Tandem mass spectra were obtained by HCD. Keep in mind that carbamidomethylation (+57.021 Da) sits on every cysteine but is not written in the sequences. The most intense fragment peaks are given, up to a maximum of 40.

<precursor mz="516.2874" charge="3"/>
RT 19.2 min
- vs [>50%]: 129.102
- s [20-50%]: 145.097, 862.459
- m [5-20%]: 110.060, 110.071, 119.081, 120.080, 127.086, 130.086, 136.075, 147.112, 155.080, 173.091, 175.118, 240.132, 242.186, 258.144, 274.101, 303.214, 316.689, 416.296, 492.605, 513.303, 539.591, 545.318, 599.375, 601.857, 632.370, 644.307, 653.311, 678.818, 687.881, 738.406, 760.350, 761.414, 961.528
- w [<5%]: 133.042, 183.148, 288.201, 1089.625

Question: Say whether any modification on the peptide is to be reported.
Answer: No reportable modification.

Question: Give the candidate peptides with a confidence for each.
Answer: ATGDIKVTESEIKR (near certain, 99%)

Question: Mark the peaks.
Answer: 145.097 a2+ | 862.459 y7+ | 961.528 y8+ | 173.091 b2+ | 175.118 y1+ | 687.881 y12++ | 492.605 y13+++ | 601.857 y10++ | 632.370 y5+ | 545.318 y9++ | 274.101 TGD internal | 738.406 y13++ | 242.186 IK internal | 416.296 y3+ | 316.689 y5++ | 761.414 y6+ | 155.080 b2-H2O+ | 303.214 y2+ | 1089.625 y9+